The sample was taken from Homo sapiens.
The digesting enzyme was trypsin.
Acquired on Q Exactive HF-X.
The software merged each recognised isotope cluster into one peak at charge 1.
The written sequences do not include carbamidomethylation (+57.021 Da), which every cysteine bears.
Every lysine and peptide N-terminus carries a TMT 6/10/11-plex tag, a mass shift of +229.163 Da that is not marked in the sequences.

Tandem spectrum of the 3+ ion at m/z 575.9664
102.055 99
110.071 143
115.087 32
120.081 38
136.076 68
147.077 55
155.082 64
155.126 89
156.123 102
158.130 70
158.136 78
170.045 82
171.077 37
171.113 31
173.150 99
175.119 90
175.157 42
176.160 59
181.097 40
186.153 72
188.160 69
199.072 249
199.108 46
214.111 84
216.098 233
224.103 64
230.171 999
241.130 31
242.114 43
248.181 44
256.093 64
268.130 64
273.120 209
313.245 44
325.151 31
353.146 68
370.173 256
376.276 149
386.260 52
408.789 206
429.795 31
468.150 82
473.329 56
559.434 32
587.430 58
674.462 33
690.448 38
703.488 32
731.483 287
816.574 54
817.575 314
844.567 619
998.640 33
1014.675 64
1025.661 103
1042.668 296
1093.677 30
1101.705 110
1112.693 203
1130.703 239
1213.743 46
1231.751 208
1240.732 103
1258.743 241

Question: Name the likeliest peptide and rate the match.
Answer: KSGIPTSEPGS[Phospho]Q (99%)

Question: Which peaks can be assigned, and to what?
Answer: 147.08 (y1), 468.15 (y4), 587.43 (b1), 674.46 (b2), 731.48 (b3), 844.57 (b4), 1042.67 (b6), 1258.74 (b8), 216.10 (y2-H3PO4), 273.12 (y3-H3PO4), 370.17 (y4-H3PO4), 1240.73 (b8-H2O), 559.43 (a1), 703.49 (a3), 816.57 (a4), 1014.68 (a6), 102.06 (immonium E), 230.17 (cleaved tag)

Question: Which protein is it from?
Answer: Dedicator of cytokinesis protein 5 (DOCK5, Q9H7D0), residues 1859 to 1870.